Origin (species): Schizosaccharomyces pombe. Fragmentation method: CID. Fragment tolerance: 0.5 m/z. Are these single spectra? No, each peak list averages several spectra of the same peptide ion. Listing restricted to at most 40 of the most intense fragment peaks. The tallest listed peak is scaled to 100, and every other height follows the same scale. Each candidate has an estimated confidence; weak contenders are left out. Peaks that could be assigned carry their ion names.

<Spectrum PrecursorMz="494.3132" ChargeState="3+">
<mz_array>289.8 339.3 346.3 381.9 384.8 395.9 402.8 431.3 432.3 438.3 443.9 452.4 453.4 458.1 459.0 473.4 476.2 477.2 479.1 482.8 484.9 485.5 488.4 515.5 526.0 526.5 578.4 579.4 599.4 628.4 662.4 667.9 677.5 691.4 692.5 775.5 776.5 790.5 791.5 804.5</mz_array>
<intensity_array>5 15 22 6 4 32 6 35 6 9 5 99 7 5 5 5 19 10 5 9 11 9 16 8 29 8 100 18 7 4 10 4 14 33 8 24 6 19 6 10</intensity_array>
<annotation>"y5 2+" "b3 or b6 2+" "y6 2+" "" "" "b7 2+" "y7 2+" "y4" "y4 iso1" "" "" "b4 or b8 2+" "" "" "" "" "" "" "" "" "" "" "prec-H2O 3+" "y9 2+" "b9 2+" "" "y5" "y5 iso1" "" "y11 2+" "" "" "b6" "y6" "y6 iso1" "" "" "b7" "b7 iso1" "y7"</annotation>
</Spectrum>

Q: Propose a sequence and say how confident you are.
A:
  KPLLPQILFGNIK | 99%

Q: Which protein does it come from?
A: Ceramide very long chain fatty acid hydroxylase scs7 (scs7, O13846), residues 111 to 123.

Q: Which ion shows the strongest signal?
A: The ion at m/z 578.4 is y5, corresponding to the last 5 residues (FGNIK), charge 1+.

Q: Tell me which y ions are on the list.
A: y4, y5, y6, y7, y9 and y11.

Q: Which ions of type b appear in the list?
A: b6, b7 and b9.